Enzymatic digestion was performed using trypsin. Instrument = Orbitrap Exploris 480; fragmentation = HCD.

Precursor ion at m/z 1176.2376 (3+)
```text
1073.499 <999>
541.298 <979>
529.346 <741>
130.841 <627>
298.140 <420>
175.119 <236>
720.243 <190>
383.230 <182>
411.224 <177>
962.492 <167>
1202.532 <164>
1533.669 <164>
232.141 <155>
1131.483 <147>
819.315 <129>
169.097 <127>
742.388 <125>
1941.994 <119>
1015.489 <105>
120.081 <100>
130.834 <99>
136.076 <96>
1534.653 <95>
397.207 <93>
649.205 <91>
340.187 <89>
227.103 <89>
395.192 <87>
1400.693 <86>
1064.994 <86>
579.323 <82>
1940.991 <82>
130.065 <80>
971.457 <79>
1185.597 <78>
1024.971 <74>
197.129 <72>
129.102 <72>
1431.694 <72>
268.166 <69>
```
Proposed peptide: GANLAEMTNIGLPVPPGFTITTEAC[Carbamidomethyl]NDYYALGR [90%]
PTMs: carbamidomethylation on C25
Molecular formula: C155H240N40O50S2
Monoisotopic mass: 3525.6908 Da
Explained intensity: 36%
Neutral mass: 3525.691 Da
Labelled peaks: y19^2 = 1073.499, y1 = 175.119, y10 = 1202.532, y13 = 1533.669, y2 = 232.141, y9 = 1131.483, y6 = 742.388, b10 = 1015.489, imm(F) = 120.081, imm(Y) = 136.076, y19-NH3^2 = 1064.994, y5 = 579.323, y8 = 971.457, b12 = 1185.597, y18^2 = 1024.971, GLP internal = 268.166